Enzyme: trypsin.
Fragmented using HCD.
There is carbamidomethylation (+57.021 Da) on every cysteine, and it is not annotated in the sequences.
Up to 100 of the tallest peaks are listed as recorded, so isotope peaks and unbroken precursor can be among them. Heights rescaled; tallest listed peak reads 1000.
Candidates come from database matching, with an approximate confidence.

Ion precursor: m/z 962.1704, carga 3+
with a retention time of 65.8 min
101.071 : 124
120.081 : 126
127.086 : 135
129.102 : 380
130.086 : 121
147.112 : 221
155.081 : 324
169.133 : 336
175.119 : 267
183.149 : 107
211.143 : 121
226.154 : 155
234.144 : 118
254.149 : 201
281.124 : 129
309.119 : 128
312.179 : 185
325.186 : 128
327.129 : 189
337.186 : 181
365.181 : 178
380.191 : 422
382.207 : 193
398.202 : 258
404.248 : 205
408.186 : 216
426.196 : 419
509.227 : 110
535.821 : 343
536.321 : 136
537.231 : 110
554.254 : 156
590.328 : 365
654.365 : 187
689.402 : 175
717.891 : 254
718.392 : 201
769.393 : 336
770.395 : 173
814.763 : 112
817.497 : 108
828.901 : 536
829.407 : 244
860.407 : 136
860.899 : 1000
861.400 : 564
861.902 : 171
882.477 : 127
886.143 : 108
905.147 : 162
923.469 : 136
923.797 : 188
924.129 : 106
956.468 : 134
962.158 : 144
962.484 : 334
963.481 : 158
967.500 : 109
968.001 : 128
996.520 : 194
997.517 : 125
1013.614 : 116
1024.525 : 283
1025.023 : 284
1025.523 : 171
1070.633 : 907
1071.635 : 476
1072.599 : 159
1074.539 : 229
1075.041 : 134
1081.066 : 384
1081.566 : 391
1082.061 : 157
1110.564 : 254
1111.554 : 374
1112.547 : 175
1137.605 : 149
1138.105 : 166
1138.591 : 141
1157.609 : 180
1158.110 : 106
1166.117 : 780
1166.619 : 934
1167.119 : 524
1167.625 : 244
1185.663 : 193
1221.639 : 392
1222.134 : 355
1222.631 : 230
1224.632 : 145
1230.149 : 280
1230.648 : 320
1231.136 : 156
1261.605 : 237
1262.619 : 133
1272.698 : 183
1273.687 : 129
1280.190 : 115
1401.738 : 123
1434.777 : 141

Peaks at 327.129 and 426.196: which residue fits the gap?
A gap of 99.067 fits valine (V), residue mass 99.068.

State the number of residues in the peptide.
27 residues long.

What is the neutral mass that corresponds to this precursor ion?
2883.489 Da, obtained as 3 × (m/z − 1.00728).

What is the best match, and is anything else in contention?
- GDGPVQGIINFEQKESN[+0.9840]GPVKVWGSIK (confidence 99%)

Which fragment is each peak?
y(21)^2 13C 1166.619 | y(10) 1070.633 | y(21)^2 1166.117 | y(21)^2 13C2 1167.119 | y(10) 13C 1071.635 | b(5) 426.196 | y(22)-17^2 1221.639 | y(19)^2 13C 1081.566 | y(19)^2 1081.066 | y(1)-18 129.102 | y(5) 590.328 | y(22)-17^2 13C 1222.134 | y(10)^2 535.821 | y(22)^2 13C 1230.648 | y(18)^2 13C 1025.023 | y(18)^2 1024.525 | y(22)^2 1230.149 | a(5) 398.202 | y(21)^2 13C3 1167.625 | y(22)-17^2 13C2 1222.631 | y(1) 147.112 | b(5)-18 408.186 | y(4) 404.248 | int(GPV) 254.149 | int(GPVQ) 382.207 | y(11) 1185.663 | b(4) 327.129 | y(12) 1272.698 | y(21)-17^2 1157.609 | y(6) 689.402 | y(18)^2 13C2 1025.523 | y(20)^2 13C 1138.105 | y(19)^2 13C2 1082.061 | b(6) 554.254 | y(20)^2 1137.605 | precursor^3 962.158 | y(10)^2 13C 536.321 | b(4)-18 309.119 | int(PVQ) 325.186 | y(17)^2 13C 968.001 | F immonium 120.081 | Q immonium 101.071 | y(13) 1401.738 | y(1)-17 130.086 | y(9) 1013.614 | b(6)-17 537.231 | y(17)^2 967.500 | y(7) 817.497 | y(21)-17^2 13C 1158.110